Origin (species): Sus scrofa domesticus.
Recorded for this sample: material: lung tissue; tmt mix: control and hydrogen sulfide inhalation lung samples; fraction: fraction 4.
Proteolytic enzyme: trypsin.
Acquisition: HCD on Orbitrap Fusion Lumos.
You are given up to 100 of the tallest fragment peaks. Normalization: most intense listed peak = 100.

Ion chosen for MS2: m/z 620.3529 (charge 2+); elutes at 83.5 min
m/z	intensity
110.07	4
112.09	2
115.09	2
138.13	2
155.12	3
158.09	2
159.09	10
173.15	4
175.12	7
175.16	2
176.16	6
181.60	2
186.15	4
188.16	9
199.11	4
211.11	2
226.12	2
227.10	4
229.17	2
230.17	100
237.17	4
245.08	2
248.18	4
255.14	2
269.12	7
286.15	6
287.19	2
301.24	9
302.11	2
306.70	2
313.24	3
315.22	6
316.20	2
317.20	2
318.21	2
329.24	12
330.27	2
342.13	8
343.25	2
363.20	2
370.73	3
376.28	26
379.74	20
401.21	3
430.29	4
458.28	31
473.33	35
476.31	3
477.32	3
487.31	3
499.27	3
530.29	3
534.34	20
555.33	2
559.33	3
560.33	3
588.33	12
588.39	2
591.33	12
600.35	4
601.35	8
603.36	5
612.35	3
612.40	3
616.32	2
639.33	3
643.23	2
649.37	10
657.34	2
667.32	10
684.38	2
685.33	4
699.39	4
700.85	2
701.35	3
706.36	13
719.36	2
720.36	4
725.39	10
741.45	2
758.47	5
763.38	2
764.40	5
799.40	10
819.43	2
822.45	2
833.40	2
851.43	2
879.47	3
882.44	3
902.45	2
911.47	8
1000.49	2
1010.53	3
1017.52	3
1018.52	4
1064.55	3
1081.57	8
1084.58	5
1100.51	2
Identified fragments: 230.17 tag ion, 301.24 a1, 329.24 b1, 376.28 y1, 476.31 b2, 477.32 y2, 534.34 y3, 591.33 b3, 649.37 y4, 706.36 b4, 763.38 b5, 764.40 y5, 911.47 y6
Putative peptide: [TMT6plex]-VFDDGTK[TMT6plex] (0.99)
Modifications: a TMT 6/10/11-plex tag on the N-terminus and a TMT 6/10/11-plex tag on K7
Molecular formula: C50[13C]8H92N10[15N]2O17
Precursor error: -0.0 ppm
Matched intensity: 36%
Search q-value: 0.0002
Residues the ladder does not order: none